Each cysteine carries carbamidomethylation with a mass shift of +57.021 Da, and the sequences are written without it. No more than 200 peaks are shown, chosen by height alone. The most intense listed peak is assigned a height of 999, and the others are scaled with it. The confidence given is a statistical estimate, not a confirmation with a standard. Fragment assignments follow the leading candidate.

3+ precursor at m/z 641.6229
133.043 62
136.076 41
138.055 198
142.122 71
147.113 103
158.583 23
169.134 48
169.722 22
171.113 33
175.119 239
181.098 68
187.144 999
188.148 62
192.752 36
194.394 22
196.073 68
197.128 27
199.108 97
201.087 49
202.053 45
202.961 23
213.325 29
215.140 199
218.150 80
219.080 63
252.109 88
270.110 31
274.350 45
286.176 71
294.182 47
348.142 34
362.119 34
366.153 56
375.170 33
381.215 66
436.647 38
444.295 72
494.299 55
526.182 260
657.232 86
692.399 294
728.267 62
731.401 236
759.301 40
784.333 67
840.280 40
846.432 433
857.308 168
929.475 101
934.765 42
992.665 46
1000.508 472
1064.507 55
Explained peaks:
ion	m/z
y1	147.113
y2	218.150
y3	381.215
y4	494.299
y6	692.399
b2	252.109
b3	366.153
b4	526.182
b5	657.232
b6	728.267
b7	857.308
b3-H2O	348.142
b7-NH3	840.280
int. CLT	375.170
immonium C(cam)	133.043
immonium Y	136.076
Peptide: HNNCMAECLTPTIYAK (prob. 0.99)
PTMs: only the fixed ones
Chemical formula: C80H127N23O26S3
Calculated mass: 1921.8485 Da
Share of listed intensity explained: 26%
From protein: Creatine kinase S-type, mitochondrial (Ckmt2, Q6P8J7)
Precursor neutral mass: 1921.847 Da
Order not shown by the fragments: H1-N2, C8-T10, P11-T12

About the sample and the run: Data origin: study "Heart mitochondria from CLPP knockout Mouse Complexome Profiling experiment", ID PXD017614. Sample: Mus musculus. The sample: material: heart mitochondria; extract: digitonin, BN-PAGE gel slices. Proteins were cut into peptides with trypsin. Tandem mass spectra were obtained on Q Exactive. Fragment m/z values are singly charged equivalents where a charge could be assigned, and as recorded otherwise.